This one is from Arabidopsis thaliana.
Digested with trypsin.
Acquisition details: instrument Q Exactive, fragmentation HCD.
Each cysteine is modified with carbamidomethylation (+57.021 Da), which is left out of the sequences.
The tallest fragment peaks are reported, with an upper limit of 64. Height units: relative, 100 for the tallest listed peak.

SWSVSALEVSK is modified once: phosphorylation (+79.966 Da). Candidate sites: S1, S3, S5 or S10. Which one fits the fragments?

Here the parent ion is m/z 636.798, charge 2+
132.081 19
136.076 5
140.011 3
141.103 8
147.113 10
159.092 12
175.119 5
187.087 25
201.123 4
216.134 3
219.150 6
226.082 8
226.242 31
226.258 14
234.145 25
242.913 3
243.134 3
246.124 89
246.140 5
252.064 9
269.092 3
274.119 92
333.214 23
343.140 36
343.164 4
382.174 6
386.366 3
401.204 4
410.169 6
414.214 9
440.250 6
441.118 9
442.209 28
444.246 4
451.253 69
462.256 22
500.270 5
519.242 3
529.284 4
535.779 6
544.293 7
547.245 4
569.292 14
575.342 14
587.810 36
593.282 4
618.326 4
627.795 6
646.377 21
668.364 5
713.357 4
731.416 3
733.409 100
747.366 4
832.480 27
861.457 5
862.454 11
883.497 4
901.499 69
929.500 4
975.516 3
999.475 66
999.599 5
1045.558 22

The site is S3, that is, SWS[+79.9663]VSALEVSK. b2 at 274.119, y10^2 at 593.282 and y9 at 999.475 can be matched with the modification on S3, but not with it on S1. ion(s): b3 at 441.118, y7 at 733.409 and y8 at 832.480 | fits: S3 | does not fit: S5. The fragment evidence, y2 at 234.145, y7 at 733.409 and y8 at 832.480, agrees with S3 but not with S10.

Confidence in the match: 99%
Assigned peaks:
y1: 147.113
imm(W): 159.092
y2-18: 216.134
y2: 234.145
int LE: 243.134
a2: 246.124
b2: 274.119
y3: 333.214
b3-98: 343.140
int SALE: 401.204
b3: 441.118
b4-98: 442.209
y4-18: 444.246
y9-98^2: 451.253
y4: 462.256
y10-98^2: 544.293
y5: 575.342
precursor-98^2: 587.810
y10^2: 593.282
precursor-18^2: 627.795
y6: 646.377
b7-98: 713.357
y7: 733.409
y8: 832.480
y9-98: 901.499
y9: 999.475